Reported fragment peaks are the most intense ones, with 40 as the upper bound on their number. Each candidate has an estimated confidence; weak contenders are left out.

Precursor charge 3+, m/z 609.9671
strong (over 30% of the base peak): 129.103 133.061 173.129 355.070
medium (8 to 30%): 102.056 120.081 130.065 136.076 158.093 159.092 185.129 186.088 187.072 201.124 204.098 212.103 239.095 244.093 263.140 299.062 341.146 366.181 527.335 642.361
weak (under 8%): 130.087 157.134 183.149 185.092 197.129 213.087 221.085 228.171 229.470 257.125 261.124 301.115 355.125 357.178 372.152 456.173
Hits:
1. KVWLDPNETNEIANAN (0.90)
Modifications: none | Theoretical neutral mass: 1826.8799 Da | Error: -0.2 ppm | Explained intensity: 41% | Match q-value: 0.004 | Observed mass: 1826.879 Da
Fragment ions:
102.056 → imm E
133.061 → y1
159.092 → imm W
186.088 → y2-18
187.072 → y2-17
204.098 → y2
228.171 → b2
257.125 → ANA internal
301.115 → y3-17
341.146 → PNE internal
357.178 → NEI internal
372.152 → y4-17
456.173 → DPNE internal
527.335 → b4
642.361 → b5

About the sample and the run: The sample was taken from Mus musculus. Enzyme used for proteolysis: trypsin. Analysis was carried out on Q Exactive HF. The software merged each recognised isotope cluster into one peak at charge 1.